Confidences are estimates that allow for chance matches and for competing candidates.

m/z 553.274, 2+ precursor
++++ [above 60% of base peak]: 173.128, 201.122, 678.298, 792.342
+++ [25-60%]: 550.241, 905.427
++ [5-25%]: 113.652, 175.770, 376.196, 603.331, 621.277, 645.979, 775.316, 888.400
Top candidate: SLLNGAC(pam)GGSR - good, 90%
Formula: C43H76N16O16S
Calculated monoisotopic mass: 1104.5346 Da
Explained intensity: 95%
Cleavages seen: 6 of 10
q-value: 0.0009
Protein: 5,10-methylenetetrahydrofolate reductase (CPZ25_011930, A0A4P9C970)
Protein's organism: Eubacterium maltosivorans
Observed mass: 1104.533 Da
Annotated peaks: y8 at 792.342 | a2 at 173.128 | y7 at 678.298 | b2 at 201.122 | y9 at 905.427 | y5 at 550.241 | y4 at 376.196 | y9-NH3 at 888.400 | y6 at 621.277 | y8-NH3 at 775.316

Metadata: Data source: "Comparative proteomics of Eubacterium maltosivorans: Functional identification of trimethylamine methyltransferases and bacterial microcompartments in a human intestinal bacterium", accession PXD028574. The biological material was derived from Eubacterium maltosivorans. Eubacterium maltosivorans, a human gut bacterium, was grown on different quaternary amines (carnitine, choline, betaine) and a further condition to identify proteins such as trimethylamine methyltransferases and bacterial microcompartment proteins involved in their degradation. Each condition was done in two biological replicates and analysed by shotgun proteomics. Sample details: material: cells; medium: basal medium with 2.5 g/L peptone and 2.5 g/L yeast extract; treatment: carnitine; dose: 20 mM; time: late exponential phase. The protease here was trypsin. The spectra come from Orbitrap Exploris 480, and fragmentation was by HCD.